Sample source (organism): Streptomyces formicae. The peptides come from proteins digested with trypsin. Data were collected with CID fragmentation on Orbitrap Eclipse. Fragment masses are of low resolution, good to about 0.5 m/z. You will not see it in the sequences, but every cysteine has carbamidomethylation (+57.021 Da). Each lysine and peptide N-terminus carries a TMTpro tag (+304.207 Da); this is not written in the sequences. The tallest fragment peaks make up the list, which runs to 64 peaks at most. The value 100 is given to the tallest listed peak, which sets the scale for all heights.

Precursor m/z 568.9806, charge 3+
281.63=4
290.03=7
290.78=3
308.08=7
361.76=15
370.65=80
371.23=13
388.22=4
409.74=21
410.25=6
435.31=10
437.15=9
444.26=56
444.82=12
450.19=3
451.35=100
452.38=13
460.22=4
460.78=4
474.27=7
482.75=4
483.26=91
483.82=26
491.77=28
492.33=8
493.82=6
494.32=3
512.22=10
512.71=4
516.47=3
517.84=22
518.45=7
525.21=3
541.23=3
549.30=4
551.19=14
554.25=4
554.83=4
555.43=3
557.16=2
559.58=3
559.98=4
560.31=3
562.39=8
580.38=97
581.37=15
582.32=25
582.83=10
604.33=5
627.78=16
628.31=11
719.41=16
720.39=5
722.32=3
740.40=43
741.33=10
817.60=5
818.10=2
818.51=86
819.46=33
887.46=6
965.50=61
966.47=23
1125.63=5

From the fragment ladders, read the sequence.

Precursor: m/z 568.9806; charge: 3+; neutral mass: 1703.920 Da.

y series, read from the C-terminus, beginning at water plus a proton (19.018):
y1 451.35: +432.33 = K(+304.21)
y2 580.38: +129.03 = E
y3 740.40: +160.02 = C(+57.02)
y4 887.46: +147.06 = F
Delta (MH+ - last y): 817.47 = residues not identified by this step

With a proton (1.007) as the starting point, the b ladder from the N-terminus reads:
b2 604.33: +603.32 = tentatively L/I + W, after taking off the terminal +304.21, order unknown
b3 719.41: +115.08 = D
b4 818.51: +99.10 = V
b5 965.50: +146.99 = F
b6 1125.63: +160.13 = C(+57.02)
From the last b ion to the whole peptide (MH+, less water): 561.29 = tentatively E + K(+304.21), order unknown

So far the sequence reads <gap 603.32>DVFCEK, with masses in place of the unread parts.

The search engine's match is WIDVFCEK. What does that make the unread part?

[+304.2071]-WI accounts for the 603.32 gap (calc. 603.371).
Calculated mass 1703.920 Da; observed 1703.920 Da.

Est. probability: 0.99
Assigned peaks: y3++ at 370.65; b4++ at 409.74; y4-H2O++ at 435.31; y4++ at 444.26; y1 at 451.35; y1 iso1 at 452.38; b5-H2O++ at 474.27; b5++ at 483.26; y5++ at 493.82; y6++ at 551.19; b6-H2O++ at 554.25; y2-H2O at 562.39; y2 at 580.38; y2 iso1 at 581.37; b2 at 604.33; b7++ at 627.78; b3 at 719.41; b3 iso1 at 720.39; y3-H2O at 722.32; y3 at 740.40; y3 iso1 at 741.33; b4 at 818.51; b4 iso1 at 819.46; y4 at 887.46; b5 at 965.50; b5 iso1 at 966.47; b6 at 1125.63